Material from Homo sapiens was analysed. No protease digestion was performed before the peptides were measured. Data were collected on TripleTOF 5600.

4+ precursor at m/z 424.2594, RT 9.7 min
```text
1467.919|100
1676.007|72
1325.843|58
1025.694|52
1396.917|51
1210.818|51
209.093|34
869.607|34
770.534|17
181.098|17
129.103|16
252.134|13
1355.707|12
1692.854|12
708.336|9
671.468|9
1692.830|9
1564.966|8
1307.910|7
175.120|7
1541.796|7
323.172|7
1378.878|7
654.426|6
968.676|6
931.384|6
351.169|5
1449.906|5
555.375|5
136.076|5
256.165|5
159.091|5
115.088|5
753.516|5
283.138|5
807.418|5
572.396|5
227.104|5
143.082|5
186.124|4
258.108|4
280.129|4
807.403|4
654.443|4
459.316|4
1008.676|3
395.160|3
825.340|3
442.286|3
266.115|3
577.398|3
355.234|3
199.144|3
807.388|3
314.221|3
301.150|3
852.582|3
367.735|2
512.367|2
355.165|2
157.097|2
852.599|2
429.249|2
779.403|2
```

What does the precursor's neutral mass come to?
With 1.00728 as the proton mass, (m/z − 1.00728) × 4 = 1693.008 Da.

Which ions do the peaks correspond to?
y1 +R at 175.120, y3 +KR at 459.316, y4 +I at 572.396, y5 +V at 671.468, y6 +V at 770.534, y7 +V at 869.607, y8 +V at 968.676, y9 +G at 1025.694, y10^2+ +K at 577.398, y11 +G at 1210.818, y12 +D at 1325.843, y14 +AA at 1467.919, y14^4+ at 367.735, y15 +P at 1564.966, b2 +EP at 227.104, y3-NH3 at 442.286, y4-NH3 at 555.375, y5-NH3 at 654.443, y6-NH3 at 753.516, y7-NH3 at 852.582, y9-NH3 at 1008.676, y12-H2O^2+ at 654.426, y13-H2O at 1378.878, y14-H2O at 1449.906, b2-H2O at 209.093, b3-H2O at 280.129, b4-H2O at 351.169, b8-H2O at 708.336, b8-NH3^2+ at 355.165, b9-H2O at 807.403, internal-AA-CO at 115.088, internal-GV-CO at 129.103, internal-AA at 143.082, internal-GV at 157.097, internal-GK at 186.124, internal-VV at 199.144, internal-GVV at 256.165, internal-AAD at 258.108, internal-DGK at 301.150, internal-GVVV at 355.234

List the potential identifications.
EPAADGKGVVVVIKRR, probability 0.99